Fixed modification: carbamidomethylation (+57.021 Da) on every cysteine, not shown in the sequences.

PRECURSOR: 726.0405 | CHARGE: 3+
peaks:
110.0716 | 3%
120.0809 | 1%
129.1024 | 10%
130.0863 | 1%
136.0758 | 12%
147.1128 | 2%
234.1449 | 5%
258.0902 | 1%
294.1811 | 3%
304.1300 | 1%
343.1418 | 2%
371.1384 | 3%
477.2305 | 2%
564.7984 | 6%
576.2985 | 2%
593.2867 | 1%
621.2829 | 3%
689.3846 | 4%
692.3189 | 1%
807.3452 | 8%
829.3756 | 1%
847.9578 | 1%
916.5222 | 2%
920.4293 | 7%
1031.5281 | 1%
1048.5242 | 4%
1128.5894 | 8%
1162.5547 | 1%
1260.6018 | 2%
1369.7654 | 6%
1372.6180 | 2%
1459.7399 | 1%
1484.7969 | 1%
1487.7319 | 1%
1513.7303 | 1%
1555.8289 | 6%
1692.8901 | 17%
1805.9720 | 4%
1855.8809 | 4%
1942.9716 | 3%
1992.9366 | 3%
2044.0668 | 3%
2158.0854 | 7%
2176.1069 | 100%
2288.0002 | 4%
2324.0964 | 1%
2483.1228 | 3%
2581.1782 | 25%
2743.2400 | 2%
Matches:
1. CN(-17.03)ILHADIKPDNILVNESK (75%)
2. anything else (25%)
Precursor neutral mass: 2175.100 Da
What each peak is:
147.1128	y1
234.1449	y2
477.2305	y4
576.2985	y5
689.3846	y6
1031.5281	y9
1128.5894	y10
564.7984	y10++
1369.7654	y12
1484.7969	y13
1555.8289	y14
1692.8901	y15
1805.9720	y16
371.1384	b3
621.2829	b5
692.3189	b6
807.3452	b7
920.4293	b8
1048.5242	b9
1260.6018	b11
1487.7319	b13
1942.9716	b17
129.1024	y1-H2O
130.0863	y1-NH3
343.1418	a3
593.2867	a5
1459.7399	a13
2176.1069	precursor
110.0716	immonium H

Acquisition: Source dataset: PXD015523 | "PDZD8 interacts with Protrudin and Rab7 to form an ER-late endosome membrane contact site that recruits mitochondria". The sample is from Homo sapiens. Recorded for this sample: strain: HCT116; material: cells; treatment: DSP crosslinking; extract: immunoprecipitation, on-bead tryptic digest. Proteins were cut into peptides with trypsin. Acquisition was done on Q Exactive Plus. Fragment peaks have been charge-reduced to 1+ wherever their charge could be determined.